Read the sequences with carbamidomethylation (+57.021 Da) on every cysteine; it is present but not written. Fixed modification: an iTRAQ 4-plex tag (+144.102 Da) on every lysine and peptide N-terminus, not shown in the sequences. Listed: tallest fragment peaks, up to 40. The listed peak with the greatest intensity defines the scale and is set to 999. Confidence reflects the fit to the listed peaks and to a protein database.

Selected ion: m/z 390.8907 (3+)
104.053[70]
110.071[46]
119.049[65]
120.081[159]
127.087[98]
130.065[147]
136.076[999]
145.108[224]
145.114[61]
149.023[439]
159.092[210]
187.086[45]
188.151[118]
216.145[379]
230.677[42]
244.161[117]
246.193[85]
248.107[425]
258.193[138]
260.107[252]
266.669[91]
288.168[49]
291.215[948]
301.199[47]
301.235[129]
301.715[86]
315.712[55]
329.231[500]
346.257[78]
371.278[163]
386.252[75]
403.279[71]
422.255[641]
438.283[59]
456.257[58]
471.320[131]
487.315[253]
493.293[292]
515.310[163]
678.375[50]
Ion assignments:
  291.215 y1 +K
  422.255 y2 +M
  493.293 y3 +A
  216.145 b1 +A
  329.231 b2 +L
  515.310 b3 +W
  678.375 b4 +Y
  188.151 a1
  301.235 a2
  487.315 a3
  104.053 imm(M)
  136.076 imm(Y)
  159.092 imm(W)
  145.108 whole tag
Likeliest peptide: ALWYAMK - 99%
Mods: only the fixed ones
Calculated mass: 1169.6511 Da
Explained intensity: 62%
Bonds covered: 6 of 6
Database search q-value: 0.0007
From protein: Cystatin-13 (Cst13, Q80ZN5)
Precursor neutral mass: 1169.650 Da
Specificity: one end was not made by the enzyme
Order not shown by the fragments: none

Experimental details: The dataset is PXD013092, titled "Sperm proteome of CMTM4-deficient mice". Derived from Mus musculus. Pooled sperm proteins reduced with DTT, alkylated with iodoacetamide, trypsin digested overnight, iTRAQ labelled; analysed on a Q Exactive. Recorded for this sample: material: sperm; itraq mix: Cmtm4 knockout and wild type. Proteins were proteolysed with trypsin. Mass spectrometer used: Q Exactive.